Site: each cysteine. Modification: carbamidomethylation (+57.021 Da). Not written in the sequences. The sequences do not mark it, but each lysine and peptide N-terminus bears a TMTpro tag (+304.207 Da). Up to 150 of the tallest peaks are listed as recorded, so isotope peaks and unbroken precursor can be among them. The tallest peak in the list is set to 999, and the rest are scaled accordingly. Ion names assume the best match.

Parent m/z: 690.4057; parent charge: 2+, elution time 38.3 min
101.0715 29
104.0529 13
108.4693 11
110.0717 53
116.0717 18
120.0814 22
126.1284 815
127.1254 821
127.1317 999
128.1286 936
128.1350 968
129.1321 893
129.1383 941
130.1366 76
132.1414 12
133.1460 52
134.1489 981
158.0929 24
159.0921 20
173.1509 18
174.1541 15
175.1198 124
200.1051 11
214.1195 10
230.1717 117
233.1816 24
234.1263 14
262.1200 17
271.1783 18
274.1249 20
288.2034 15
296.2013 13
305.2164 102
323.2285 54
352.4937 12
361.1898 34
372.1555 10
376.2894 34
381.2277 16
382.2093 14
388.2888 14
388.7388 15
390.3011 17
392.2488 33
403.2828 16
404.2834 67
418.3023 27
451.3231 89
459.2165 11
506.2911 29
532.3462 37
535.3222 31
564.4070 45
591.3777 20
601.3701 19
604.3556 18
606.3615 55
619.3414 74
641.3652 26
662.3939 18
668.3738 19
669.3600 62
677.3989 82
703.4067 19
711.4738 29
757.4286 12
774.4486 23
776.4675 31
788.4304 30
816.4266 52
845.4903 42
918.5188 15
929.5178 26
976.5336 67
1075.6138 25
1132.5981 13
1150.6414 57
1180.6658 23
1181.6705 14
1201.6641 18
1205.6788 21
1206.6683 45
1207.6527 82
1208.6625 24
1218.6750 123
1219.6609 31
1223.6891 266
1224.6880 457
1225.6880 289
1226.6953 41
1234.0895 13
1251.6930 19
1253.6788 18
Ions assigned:
immonium Q 101.07
immonium M 104.05
reporter ion 126.13
reporter ion 127.13
reporter ion 127.13
reporter ion 128.13
reporter ion 128.14
reporter ion 129.13
reporter ion 129.14
reporter ion 130.14
reporter ion 132.14
reporter ion 133.15
reporter ion 134.15
y1-NH3 158.09
y1 175.12
y2-NH3 271.18
internal MAA 274.12
y2 288.20
intact tag 305.22
a1 376.29
b1 404.28
b2 535.32
b3 606.36
b4 677.40
y6 703.41
y7-NH3 757.43
y7 774.45
b5 776.47
y8 845.49
y9 976.53
b9 1205.68
Peptide: VMAAVSTQLR
Confidence: secure
Modified residues: only the fixed ones
Precursor mass error: +3.0 ppm
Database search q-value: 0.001
Protein: Rho family-interacting cell polarization regulator 1 (Ripor1, Q68FE6)
Protein positions: 1113-1122
Neutral mass: 1378.797 Da
Residues whose order the peaks leave open: S6-Q8

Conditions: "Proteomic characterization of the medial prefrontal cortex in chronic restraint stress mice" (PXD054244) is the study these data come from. The sample under study is from Mus musculus. Conditions of this sample: material: medial prefrontal cortex. Digestion of the proteins employed trypsin. Acquisition was done on Orbitrap Fusion Lumos.